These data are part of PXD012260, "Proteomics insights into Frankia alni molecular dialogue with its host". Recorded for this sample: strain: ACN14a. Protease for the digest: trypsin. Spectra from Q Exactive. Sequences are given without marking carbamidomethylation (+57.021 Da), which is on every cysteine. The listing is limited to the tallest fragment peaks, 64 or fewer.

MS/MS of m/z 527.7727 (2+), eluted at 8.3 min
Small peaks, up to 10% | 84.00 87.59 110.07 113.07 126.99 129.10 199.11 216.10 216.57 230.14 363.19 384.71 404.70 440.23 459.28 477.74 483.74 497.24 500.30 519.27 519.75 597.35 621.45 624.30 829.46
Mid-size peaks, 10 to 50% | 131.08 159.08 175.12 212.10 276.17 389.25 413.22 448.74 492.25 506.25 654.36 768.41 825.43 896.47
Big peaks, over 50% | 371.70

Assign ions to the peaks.
y1 (175.12), y2 (276.17), y3 (389.25), y5 (597.35), y6 (654.36), y7 (768.41), y7 2+ (384.71), y8 (825.43), y8 2+ (413.22), y9 (896.47), y9 2+ (448.74), y10 2+ (492.25), b2 (159.08), y8-NH3 2+ (404.70), y9-NH3 2+ (440.23), y10-NH3 2+ (483.74), b3-H2O (212.10), a2 (131.08), int. SAG (216.10), imm H (110.07)

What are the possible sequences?
ASAGNGAHLTR (prob. 0.99)

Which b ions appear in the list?
b2.